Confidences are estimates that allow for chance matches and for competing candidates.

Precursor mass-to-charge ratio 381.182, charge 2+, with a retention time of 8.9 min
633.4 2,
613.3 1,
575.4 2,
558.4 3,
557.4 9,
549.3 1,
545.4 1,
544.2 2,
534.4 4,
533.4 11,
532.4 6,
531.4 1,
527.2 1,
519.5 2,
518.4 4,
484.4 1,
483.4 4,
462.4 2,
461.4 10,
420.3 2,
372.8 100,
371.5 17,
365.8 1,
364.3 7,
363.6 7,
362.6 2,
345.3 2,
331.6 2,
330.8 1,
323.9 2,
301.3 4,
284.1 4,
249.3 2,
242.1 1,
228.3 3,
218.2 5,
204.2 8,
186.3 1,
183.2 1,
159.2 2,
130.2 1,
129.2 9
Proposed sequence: WNGGEAK
Reliability: probable
Lower-ranked matches: none found
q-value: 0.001; Precursor neutral mass: 760.349 Da
Annotated peaks:
129.2 → y1-H2O
218.2 → y2
284.1 → b2-NH3
301.3 → b2
461.4 → y5
462.4 → y5 isotope
557.4 → y6-H2O
575.4 → y6

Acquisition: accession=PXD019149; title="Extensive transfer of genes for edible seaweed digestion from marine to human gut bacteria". The sample under study is from Bacteroides thetaiotaomicron. Conditions of this sample: strain: 3731. The sample was digested using trypsin. Mass spectrometer LTQ Orbitrap Classic, fragmentation CID. Expect fragment mass errors of up to 0.5 m/z.